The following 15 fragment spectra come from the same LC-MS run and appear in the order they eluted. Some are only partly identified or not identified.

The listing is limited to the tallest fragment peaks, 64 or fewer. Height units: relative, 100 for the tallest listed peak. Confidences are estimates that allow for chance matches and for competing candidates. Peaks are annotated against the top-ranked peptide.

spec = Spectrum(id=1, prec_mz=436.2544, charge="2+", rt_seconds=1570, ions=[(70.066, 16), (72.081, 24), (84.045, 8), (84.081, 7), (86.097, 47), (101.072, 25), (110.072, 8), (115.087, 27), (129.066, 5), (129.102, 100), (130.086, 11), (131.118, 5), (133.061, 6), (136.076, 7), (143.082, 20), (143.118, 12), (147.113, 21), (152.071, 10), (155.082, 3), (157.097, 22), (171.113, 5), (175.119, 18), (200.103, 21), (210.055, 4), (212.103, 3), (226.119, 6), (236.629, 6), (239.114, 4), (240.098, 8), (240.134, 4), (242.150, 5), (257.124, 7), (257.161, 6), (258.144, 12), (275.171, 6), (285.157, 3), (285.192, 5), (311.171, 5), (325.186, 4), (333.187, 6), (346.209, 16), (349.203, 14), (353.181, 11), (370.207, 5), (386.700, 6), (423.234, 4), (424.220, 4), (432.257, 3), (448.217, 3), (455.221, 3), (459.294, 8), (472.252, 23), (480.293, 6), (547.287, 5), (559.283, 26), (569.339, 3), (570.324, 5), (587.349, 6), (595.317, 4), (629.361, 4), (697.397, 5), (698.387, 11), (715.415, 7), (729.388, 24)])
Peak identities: 147.113 y1 +K, 275.171 y2 +Q, 346.209 y3 +A, 459.294 y4 +L, 587.349 y5 +Q, 715.415 y6 +Q, 157.097 b2 +GV, 285.157 b3 +Q, 130.086 y1-NH3, 258.144 y2-NH3, 570.324 y5-NH3, 698.387 y6-NH3, 129.102 a2, 257.161 a3, 200.103 internal AQ, 242.150 internal QL, 257.124 internal QQ, 370.207 internal QQL, 72.081 immonium V, 84.045 immonium Q-NH3, 84.081 immonium K-NH3, 86.097 immonium L/I, 101.072 immonium Q
Suggested sequence: GVQQLAQK
Assignment confidence: firm
Could also be: none found
Theoretical neutral mass: 870.4923 Da
Neutral mass: 870.494 Da
Order taken from the database: G1-V2

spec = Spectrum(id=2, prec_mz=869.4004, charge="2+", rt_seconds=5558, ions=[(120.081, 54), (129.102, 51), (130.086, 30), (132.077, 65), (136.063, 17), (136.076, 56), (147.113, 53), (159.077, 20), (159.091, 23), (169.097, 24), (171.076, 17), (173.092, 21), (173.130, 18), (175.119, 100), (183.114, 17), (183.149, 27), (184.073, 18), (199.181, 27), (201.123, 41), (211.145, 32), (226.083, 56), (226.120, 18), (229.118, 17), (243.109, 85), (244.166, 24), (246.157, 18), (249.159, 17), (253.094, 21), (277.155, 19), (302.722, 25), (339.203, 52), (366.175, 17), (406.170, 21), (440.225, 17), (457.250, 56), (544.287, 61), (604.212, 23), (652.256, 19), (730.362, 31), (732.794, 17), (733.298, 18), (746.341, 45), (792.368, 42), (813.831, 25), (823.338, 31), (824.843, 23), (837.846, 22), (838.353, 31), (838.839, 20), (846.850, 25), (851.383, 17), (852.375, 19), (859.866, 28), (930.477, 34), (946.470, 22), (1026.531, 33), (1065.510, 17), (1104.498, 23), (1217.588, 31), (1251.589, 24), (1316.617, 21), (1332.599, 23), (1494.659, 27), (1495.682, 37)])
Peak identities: nothing assigned
Suggested sequence: not identified
Neutral mass: 1736.786 Da

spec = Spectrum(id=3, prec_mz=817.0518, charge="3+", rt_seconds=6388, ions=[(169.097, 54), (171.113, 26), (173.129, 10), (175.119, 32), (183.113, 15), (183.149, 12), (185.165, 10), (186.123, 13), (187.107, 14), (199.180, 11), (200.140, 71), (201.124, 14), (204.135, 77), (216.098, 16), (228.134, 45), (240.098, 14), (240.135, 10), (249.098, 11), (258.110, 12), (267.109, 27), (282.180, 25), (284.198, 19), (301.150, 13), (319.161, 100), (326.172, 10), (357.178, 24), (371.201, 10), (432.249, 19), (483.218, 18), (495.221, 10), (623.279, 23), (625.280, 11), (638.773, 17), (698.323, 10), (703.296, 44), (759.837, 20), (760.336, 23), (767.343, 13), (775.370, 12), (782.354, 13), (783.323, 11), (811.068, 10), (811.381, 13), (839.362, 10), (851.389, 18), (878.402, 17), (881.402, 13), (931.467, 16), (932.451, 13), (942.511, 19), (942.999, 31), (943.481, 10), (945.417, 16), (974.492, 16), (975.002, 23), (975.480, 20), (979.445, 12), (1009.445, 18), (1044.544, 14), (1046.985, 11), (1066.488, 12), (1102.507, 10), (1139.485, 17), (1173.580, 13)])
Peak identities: 204.135 y2 +GK, 319.161 y3 +N[Deamidated], 432.249 y4 +I, 931.467 y8, 1044.544 y9 +L, 1173.580 y10 +E, 1046.985 y17 2+, 698.323 y17 3+, 228.134 b2 +NL, 357.178 b3 +E, 623.279 b5 +HE, 851.389 b7 +LD, 979.445 b8 +Q, 1139.485 b9 +C[Carbamidomethyl], 638.773 b10 2+ +H, 703.296 b11 2+ +E, 759.837 b12 2+ +L, 945.417 b15 2+ +LEE, 1009.445 b16 2+ +Q, 186.123 y2-H2O, 187.107 y2-NH3, 301.150 y3-H2O, 1102.507 y18-H2O 2+, 200.140 a2, 811.381 prec-NH3 3+, 240.098 internal EQ-H2O, 249.098 internal EH-H2O, 258.110 internal EQ, 267.109 internal EH, 495.221 internal HELD, 760.336 b12 2+ isotope
Suggested sequence: NLEHELDQC[Carbamidomethyl]HELLEEQIN[Deamidated]GK
Assignment confidence: firm
Could also be: none found
Theoretical neutral mass: 2448.1227 Da
Neutral mass: 2448.134 Da
Order taken from the database: N1-L2, H4-E5, L6-D7, L13-E15, G19-K20

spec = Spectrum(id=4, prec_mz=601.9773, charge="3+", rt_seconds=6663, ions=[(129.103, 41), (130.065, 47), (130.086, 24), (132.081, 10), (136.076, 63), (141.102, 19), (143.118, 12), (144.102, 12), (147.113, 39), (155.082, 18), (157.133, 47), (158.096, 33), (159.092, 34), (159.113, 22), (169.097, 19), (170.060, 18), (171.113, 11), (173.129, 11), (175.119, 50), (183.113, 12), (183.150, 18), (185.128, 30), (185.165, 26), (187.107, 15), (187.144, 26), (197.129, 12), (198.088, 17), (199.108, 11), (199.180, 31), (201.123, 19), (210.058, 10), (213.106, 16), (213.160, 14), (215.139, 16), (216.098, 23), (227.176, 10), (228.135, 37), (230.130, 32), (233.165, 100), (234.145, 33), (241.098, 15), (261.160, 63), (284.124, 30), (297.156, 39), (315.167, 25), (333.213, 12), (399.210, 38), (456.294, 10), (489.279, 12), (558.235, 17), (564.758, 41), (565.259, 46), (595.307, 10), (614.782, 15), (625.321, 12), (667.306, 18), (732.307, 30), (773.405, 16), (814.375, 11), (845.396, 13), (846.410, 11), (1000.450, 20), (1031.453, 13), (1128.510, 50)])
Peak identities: 147.113 y1 +K, 234.145 y2 +S, 333.213 y3 +V, 625.321 y5 +EY, 773.405 y14 2+, 129.103 y1-H2O, 130.086 y1-NH3, 230.130 a2, 136.076 immonium Y, 159.092 immonium W
Suggested sequence: WAPASTHSNLLEYVSK with an M+1 precursor
Assignment confidence: good
Could also be: none found
Theoretical neutral mass: 1801.8999 Da
Neutral mass: 1802.910 Da (M+1 peak)
Order taken from the database: W1-A2, P3-L11, E12-Y13

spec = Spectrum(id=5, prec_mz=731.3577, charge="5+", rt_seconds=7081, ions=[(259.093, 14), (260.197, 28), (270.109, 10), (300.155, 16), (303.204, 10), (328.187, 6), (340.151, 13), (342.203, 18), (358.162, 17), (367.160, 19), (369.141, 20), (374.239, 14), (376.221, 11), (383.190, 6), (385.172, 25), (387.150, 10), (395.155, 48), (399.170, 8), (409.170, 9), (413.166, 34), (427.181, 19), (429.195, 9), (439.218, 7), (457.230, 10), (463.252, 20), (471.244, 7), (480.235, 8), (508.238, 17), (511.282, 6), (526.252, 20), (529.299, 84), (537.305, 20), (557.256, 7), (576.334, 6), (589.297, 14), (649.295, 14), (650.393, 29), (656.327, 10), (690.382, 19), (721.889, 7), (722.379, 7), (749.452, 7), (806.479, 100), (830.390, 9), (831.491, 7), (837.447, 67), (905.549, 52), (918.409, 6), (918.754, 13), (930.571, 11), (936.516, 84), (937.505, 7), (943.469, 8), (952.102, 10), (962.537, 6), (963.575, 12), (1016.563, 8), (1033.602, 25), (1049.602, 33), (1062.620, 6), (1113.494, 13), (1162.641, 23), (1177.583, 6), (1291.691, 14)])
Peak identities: 260.197 y2 +LK, 529.299 y5 +PGD, 830.390 y8 +EGD, 943.469 y9 +I, 1177.583 y11 +PH, 589.297 y11 2+, 918.754 y26 3+, 342.203 b3 +VLE, 511.282 y5-H2O, 270.109 internal GDP, 300.155 internal IEG, 328.187 internal VEV, 340.151 internal EVE-H2O, 358.162 internal EVE, 383.190 internal PGDL, 413.166 internal EGEP, 457.230 internal EVEV, 471.244 internal LEVE, 649.295 internal PHIEGD
Suggested sequence: VLEVEVEVGADNGHQQIFHGEGEPHIEGDPGDLK with an M+2 precursor
Assignment confidence: tentative
Could also be: none found
Neutral mass: 3651.752 Da (M+2 peak)

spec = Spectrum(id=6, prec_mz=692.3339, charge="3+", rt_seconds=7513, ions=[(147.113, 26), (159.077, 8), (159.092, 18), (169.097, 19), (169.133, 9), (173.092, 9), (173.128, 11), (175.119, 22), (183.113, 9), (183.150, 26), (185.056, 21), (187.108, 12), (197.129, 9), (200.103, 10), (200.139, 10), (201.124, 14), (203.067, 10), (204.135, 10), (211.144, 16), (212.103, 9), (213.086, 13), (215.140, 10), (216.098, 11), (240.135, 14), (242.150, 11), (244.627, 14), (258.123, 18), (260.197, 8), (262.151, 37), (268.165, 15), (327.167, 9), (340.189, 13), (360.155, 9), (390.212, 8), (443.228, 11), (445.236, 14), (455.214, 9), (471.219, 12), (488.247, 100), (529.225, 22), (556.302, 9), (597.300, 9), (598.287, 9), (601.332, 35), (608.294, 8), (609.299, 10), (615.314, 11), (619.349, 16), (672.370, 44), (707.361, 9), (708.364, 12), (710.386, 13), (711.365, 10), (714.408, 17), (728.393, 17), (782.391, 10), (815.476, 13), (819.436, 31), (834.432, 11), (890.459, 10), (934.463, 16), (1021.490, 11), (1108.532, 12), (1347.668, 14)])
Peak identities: 147.113 y1 +K, 260.197 y2 +L, 204.135 y3 2+ +F, 619.349 y5 +PD, 834.432 y7 +TN, 597.300 b5, 782.391 b7 +GQ, 601.332 y5-H2O, 203.067 a2
Suggested sequence: DDPIRGQFM[Oxidation]YTNPDFLK with an M+2 precursor
Assignment confidence: good
Could also be: none found
Theoretical neutral mass: 2071.9673 Da
Neutral mass: 2073.980 Da (M+2 peak)
Order taken from the database: D1-R5, G6-Q7, F8-Y10, T11-N12, P13-D14

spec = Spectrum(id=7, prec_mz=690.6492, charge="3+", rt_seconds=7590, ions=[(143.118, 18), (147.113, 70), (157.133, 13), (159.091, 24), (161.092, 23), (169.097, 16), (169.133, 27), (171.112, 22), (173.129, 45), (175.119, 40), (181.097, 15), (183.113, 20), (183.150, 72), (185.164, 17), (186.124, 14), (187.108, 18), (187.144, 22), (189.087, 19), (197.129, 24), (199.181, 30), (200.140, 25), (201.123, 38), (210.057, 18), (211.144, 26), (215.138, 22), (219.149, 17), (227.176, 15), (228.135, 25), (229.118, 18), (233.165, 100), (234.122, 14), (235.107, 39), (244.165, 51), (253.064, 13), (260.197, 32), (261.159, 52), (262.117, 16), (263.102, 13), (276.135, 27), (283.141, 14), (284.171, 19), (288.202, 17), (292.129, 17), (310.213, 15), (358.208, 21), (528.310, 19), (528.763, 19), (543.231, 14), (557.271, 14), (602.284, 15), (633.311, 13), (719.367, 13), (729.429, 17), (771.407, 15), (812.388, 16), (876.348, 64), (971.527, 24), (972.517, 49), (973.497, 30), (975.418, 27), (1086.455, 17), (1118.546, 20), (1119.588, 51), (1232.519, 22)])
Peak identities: nothing assigned
Suggested sequence: no reliable match
Neutral mass: 2068.926 Da

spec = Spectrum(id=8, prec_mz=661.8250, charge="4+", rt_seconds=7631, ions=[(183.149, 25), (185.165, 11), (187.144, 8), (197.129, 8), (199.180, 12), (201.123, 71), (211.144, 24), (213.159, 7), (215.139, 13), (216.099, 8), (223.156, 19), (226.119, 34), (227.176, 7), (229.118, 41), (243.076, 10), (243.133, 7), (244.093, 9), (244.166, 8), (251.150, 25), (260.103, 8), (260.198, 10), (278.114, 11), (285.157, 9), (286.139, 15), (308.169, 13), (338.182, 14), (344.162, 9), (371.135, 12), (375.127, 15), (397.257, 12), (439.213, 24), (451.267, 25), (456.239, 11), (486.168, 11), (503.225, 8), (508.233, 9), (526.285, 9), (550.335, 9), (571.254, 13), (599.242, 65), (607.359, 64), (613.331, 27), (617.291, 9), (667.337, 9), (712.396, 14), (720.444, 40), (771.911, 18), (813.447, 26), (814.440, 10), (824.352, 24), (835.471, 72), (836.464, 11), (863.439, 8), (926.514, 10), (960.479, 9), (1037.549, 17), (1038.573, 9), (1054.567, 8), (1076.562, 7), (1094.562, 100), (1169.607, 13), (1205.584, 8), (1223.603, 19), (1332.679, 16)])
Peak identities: 260.198 y2 +LK, 397.257 y3 +H, 613.331 y5 +SE, 712.396 y6 +V, 813.447 y7 +T, 1169.607 y10 +DQL, 1332.679 y11 +Y, 771.911 y13 2+ +PL, 251.150 b2 +HI, 308.169 b3 +G, 439.213 b4 +M, 599.242 b5 +C[Carbamidomethyl], 824.352 b7 +PQ, 1037.549 y9-NH3, 223.156 a2, 503.225 internal PQYN, 617.291 internal PLYDQ
Suggested sequence: HIGMC[Carbamidomethyl]PQYNPLYDQLTVSEHLK with an M+1 precursor
Assignment confidence: firm
Could also be: none found
Theoretical neutral mass: 2642.2621 Da
Neutral mass: 2643.271 Da (M+1 peak)
Order taken from the database: H1-I2, P6-Q7, Y8-N9, P10-L11, D13-L15, S18-E19, L21-K22

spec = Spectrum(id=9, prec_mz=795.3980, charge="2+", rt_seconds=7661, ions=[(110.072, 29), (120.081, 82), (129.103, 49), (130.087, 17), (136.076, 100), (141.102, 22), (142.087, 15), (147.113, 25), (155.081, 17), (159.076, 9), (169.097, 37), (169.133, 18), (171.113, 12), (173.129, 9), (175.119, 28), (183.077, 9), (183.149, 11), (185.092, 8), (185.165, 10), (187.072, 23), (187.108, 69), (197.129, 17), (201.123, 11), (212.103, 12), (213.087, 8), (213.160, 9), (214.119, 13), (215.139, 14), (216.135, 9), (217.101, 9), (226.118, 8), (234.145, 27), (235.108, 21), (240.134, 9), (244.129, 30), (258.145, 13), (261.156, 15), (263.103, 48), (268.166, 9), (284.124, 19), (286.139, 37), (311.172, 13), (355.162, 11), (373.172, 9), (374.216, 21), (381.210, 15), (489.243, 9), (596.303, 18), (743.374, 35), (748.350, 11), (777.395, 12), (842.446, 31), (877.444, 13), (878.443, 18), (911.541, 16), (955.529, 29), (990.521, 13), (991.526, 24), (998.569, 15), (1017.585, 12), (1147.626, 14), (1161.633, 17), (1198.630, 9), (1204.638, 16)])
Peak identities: 147.113 y1 +K, 234.145 y2 +S, 381.210 y3 +F, 596.303 y5 +NT, 743.374 y6 +F, 842.446 y7 +V, 955.529 y8 +L, 263.103 b2 +FD, 748.350 b6, 129.103 y1-H2O, 130.087 y1-NH3, 216.135 y2-H2O, 235.108 a2, 355.162 internal EGK[Carboxymethyl]-H2O, 373.172 internal EGK[Carboxymethyl], 120.081 immonium F
Suggested sequence: FDEGK[Carboxymethyl]LVFNTFSK
Assignment confidence: fair
Could also be: none found
Neutral mass: 1588.781 Da

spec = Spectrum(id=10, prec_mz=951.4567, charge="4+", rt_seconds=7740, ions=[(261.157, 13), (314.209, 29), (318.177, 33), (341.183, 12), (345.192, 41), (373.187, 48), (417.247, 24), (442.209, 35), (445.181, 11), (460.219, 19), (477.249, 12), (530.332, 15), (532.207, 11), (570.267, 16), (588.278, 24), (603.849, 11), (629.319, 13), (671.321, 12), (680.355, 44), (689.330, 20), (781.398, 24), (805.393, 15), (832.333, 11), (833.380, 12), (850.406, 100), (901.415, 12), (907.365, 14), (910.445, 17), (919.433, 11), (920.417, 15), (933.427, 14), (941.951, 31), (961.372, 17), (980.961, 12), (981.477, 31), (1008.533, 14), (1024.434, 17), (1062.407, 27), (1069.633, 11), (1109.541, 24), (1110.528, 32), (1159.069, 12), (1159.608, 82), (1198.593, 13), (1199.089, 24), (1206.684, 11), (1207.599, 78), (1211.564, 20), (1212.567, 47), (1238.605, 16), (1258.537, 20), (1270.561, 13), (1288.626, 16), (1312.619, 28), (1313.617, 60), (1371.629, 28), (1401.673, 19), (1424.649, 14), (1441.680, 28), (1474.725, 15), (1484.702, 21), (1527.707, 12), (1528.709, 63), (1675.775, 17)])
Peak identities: 1008.533 y9, 1238.605 y11 +TE, 1401.673 y12 +Y, 980.961 y17 2+, 1109.541 y20 2+ +GSL, 1159.069 y21 2+ +V, 1207.599 y22 2+ +P, 805.393 y22 3+, 1024.434 b9, 1198.593 y22-H2O 2+, 1199.089 y22-NH3 2+, 907.365 b8-H2O, 1270.561 b11-H2O
Suggested sequence: IQYC[Carbamidomethyl]N[Deamidated]GTSVYTVPVGSLTDTEIYTEHSHQTTVAK with an M+2 precursor
Assignment confidence: tentative
Could also be: none found
Neutral mass: 3801.798 Da (M+2 peak)

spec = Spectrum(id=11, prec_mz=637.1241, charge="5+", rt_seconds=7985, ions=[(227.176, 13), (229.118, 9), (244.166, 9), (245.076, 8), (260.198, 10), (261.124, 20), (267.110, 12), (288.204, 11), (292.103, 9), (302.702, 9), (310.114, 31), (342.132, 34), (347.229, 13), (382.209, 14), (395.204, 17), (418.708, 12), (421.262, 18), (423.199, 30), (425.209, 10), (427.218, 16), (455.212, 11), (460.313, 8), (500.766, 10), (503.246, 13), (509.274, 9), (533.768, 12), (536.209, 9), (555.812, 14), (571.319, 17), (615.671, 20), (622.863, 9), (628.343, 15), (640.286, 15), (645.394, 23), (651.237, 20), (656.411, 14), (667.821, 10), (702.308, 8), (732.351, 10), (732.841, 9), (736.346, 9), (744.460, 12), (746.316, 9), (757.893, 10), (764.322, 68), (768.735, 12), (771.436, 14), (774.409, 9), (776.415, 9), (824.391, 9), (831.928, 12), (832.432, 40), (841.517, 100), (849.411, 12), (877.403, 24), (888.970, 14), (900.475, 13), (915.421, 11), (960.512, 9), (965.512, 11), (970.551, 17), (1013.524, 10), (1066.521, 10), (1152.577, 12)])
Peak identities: 260.198 y2 +IK, 347.229 y3 +S, 460.313 y4 +L, 645.394 y6 +GQ, 744.460 y7 +V, 841.517 y8 +P, 421.262 y8 2+, 970.551 y9 +E, 776.415 y14 2+, 965.512 y18 2+, 768.735 y21 3+ +PNY, 229.118 b2 +LD, 423.199 b4 +GH, 764.322 b7 +PED, 877.403 b8 +I, 746.316 b7-H2O, 395.204 a4, 849.411 a8, 310.114 internal DGH, 342.132 internal PED, 382.209 internal PVGQ, 455.212 internal PEDI, 640.286 internal PNYGAH
Suggested sequence: LDGHPEDIPNYGAHIAIEMHEPVGQLSIK with an M+1 precursor
Assignment confidence: good
Could also be: none found
Theoretical neutral mass: 3179.5710 Da
Neutral mass: 3180.584 Da (M+1 peak)
Order taken from the database: L1-D2, G3-H4, P5-D7, P9-Y11, G12-I15, A16-H20, G24-Q25, I28-K29

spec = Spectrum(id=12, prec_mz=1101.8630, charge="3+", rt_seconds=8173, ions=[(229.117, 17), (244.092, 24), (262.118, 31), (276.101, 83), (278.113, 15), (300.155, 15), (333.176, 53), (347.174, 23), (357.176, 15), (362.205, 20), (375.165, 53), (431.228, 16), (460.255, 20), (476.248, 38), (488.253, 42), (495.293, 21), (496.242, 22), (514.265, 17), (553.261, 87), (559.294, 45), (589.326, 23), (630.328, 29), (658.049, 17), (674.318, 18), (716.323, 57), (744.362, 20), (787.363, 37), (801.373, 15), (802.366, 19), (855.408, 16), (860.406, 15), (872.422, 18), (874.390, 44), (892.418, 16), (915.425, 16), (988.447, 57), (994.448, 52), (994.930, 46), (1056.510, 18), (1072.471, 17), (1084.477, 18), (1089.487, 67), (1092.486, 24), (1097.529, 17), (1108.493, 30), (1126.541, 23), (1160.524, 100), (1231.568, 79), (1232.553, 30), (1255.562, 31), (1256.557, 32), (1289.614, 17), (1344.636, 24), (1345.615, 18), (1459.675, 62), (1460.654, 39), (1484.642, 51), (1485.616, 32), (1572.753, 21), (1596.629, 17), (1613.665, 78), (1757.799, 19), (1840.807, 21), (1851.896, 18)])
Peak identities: 333.176 y3 +GEK, 496.242 y4 +Y, 553.261 y5 +G, 716.323 y6 +Y, 787.363 y7 +A, 874.390 y8 +S, 988.447 y9 +N, 1089.487 y10 +T, 1160.524 y11 +A, 1231.568 y12 +A, 1344.636 y13 +L, 1459.675 y14 +D, 1572.753 y15 +I, 276.101 b3 +GAM[Oxidation], 375.165 b4 +V, 488.253 b5 +L, 559.294 b6 +A, 630.328 b7 +A, 744.362 b8 +N, 872.422 b9 +Q, 1072.471 y10-NH3, 495.293 b6-CH4SO, 855.408 b9-NH3, 347.174 a4, 460.255 a5, 229.117 internal ID, 244.092 internal NE, 278.113 internal YN, 300.155 internal DLA, 357.176 internal QID, 431.228 internal GPIY, 674.318 internal PIYNEG
Suggested sequence: GAM[Oxidation]VLAANQGPIYNEGQIDLAATNSAYGYGEK with an M+1 precursor
Assignment confidence: firm
Could also be: none found
Theoretical neutral mass: 3301.5561 Da
Neutral mass: 3302.567 Da (M+1 peak)
Order taken from the database: G1-M3, G10-Q17, G30-K32

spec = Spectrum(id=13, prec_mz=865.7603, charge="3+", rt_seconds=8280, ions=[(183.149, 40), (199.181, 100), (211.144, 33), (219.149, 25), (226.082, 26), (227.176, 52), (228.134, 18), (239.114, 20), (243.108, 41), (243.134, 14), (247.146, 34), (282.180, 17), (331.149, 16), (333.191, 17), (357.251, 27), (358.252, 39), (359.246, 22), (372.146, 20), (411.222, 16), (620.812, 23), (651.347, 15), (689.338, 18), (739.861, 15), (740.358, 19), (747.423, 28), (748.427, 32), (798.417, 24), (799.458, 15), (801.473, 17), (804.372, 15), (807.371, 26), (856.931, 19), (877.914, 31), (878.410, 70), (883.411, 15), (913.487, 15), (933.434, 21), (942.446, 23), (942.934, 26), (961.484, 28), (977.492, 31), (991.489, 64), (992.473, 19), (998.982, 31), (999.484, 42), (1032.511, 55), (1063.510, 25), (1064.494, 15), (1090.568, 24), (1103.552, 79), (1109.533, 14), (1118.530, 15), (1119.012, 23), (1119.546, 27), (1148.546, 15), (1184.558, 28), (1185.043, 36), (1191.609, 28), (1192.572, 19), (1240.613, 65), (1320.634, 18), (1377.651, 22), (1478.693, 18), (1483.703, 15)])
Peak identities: 359.246 y3 +AIR, 651.347 y5 +YE, 798.417 y6 +F, 961.484 y7 +Y, 1032.511 y8 +A, 1103.552 y9 +A, 1240.613 y10 +H, 620.812 y10 2+, 1377.651 y11 +H, 689.338 y11 2+, 1478.693 y12 +T, 739.861 y12 2+, 804.372 y13 2+ +E, 877.914 y14 2+ +F, 942.446 y15 2+ +E, 998.982 y16 2+ +L, 1063.510 y17 2+ +E, 1185.043 y19 2+ +N[Deamidated]Q, 227.176 b2 +LL, 1119.012 b18 2+, 933.434 y15-H2O 2+, 1118.530 y18-H2O 2+, 199.181 a2, 239.114 internal TH, 243.134 internal EL, 740.358 y12 2+ isotope, 999.484 y16 2+ isotope
Suggested sequence: LLN[Deamidated]QELEFETHHAAYFYEAIR
Assignment confidence: tentative
Could also be: LLNQ[Deamidated]ELEFETHHAAYFYEAIR [speculative]; LLNQELEFETHHAAYFYEAIR with an M+1 precursor [speculative]
Neutral mass: 2594.259 Da

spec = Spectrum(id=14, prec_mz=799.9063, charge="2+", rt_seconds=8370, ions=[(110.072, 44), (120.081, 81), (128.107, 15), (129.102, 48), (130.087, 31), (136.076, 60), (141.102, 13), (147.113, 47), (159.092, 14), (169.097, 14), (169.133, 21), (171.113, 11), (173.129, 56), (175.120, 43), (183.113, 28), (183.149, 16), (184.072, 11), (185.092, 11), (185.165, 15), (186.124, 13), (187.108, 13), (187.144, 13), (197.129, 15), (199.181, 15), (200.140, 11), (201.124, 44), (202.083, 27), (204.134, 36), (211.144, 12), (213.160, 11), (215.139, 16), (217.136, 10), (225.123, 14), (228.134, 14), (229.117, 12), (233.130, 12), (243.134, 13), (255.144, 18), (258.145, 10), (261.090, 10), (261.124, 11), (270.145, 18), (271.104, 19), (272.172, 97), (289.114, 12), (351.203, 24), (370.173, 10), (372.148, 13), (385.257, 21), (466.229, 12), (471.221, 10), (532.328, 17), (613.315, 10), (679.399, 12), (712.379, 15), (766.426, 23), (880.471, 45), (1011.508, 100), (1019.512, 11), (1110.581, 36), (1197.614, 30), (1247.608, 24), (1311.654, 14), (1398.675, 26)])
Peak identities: 147.113 y1 +K, 204.134 y2 +G, 351.203 y3 +F, 466.229 y4 +D, 261.090 b2 +ME, 1247.608 b10, 129.102 y1-H2O, 130.087 y1-NH3, 186.124 y2-H2O, 187.108 y2-NH3, 120.081 immonium F
Suggested sequence: MEINRDFLIDFGK with an M+1 precursor
Assignment confidence: firm
Could also be: none found
Theoretical neutral mass: 1596.7970 Da
Neutral mass: 1597.798 Da (M+1 peak)
Order taken from the database: M1-E2, I3-I9

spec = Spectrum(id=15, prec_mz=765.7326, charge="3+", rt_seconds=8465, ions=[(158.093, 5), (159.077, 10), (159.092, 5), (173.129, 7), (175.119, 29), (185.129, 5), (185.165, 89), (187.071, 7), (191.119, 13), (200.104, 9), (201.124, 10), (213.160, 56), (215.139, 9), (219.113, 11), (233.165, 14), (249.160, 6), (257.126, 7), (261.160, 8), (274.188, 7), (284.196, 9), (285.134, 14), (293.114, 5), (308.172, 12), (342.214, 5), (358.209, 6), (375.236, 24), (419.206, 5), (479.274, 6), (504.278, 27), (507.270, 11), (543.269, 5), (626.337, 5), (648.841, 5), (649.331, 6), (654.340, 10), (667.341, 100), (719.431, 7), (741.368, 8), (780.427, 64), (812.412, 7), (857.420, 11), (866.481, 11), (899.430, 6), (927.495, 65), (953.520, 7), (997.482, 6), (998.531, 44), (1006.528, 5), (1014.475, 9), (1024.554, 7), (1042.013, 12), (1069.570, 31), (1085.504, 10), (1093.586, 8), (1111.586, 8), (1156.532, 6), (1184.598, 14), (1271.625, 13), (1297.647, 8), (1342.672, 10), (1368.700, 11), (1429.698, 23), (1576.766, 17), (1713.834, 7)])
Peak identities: 175.119 y1 +R, 274.188 y2 +V, 375.236 y3 +T, 504.278 y4 +E, 667.341 y5 +Y, 780.427 y6 +L, 927.495 y7 +F, 998.531 y8 +A, 1069.570 y9 +A, 1184.598 y10 +N[Deamidated], 1271.625 y11 +S, 1342.672 y12 +A, 1429.698 y13 +S, 1576.766 y14 +F, 1713.834 y15 +H, 857.420 y15 2+, 1042.013 y19 2+, 213.160 b2 +VL, 284.196 b3 +A, 866.481 b8, 953.520 b9 +S, 1024.554 b10 +A, 1111.586 b11 +S, 1297.647 b13 +N[Deamidated]A, 649.331 b13 2+, 1368.700 b14 +A, 158.093 y1-NH3, 358.209 y3-NH3, 1093.586 b11-H2O, 185.165 a2, 159.077 internal SA, 173.129 internal TV-CO, 185.129 internal LA, 187.071 internal N[Deamidated]A, 191.119 internal AF-CO, 200.104 internal AQ, 201.124 internal TV, 219.113 internal AF, 233.165 internal FL-CO, 257.126 internal AQG, 261.160 internal FL, 285.134 internal HF, 293.114 internal YE, 308.172 internal GIH
Suggested sequence: VLAQGIHFSASN[Deamidated]AAFLYETVR
Assignment confidence: firm
Could also be: none found
Theoretical neutral mass: 2294.1695 Da
Neutral mass: 2294.176 Da
Order taken from the database: V1-L2, Q4-I6

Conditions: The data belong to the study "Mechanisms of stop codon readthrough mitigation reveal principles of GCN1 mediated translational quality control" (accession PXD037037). The study's record names Caenorhabditis elegans and Homo sapiens. Peptides were produced with trypsin as the protease. MS2 spectra: HCD, acquired on Q Exactive HF.